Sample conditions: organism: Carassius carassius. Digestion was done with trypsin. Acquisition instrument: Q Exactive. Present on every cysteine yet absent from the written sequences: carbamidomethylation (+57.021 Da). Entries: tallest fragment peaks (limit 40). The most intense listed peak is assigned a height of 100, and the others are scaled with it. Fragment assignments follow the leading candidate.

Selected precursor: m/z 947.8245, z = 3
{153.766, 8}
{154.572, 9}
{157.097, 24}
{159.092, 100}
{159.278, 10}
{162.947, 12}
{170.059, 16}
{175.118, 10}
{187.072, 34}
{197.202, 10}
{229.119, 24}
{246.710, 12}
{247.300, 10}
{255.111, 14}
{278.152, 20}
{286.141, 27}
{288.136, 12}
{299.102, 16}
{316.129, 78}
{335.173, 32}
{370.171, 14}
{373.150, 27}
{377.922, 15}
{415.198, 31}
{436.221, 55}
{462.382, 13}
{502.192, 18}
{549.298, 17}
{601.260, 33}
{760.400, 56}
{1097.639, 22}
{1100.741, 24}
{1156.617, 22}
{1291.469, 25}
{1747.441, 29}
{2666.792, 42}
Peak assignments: y2 +MK (278.152); y3 +G (335.173); y4 +T (436.221); y8 (760.400); y11 +PLW (1156.617); b2 +VG (157.097); b3 +E (286.141); b5 +WE (601.260); internal GE (187.072); internal EV (229.119); internal EW-CO (288.136); internal EW (316.129); internal GEW (373.150); internal WEV (415.198); internal GEWE (502.192); imm W (159.092)
Best candidate: VGEWEVIQESGTTLRPLWGPGLTGMK
Confidence in the match: fairly high
Mods: none; Calculated monoisotopic mass: 2840.4531 Da; Mass error: -0.5 ppm; Share of listed intensity explained: 65%; Bond coverage: 8 of 25; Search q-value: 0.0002; Residues the ladder does not order: V1-G2, W4-E5, V6-R15, P16-W18, G19-L22, M25-K26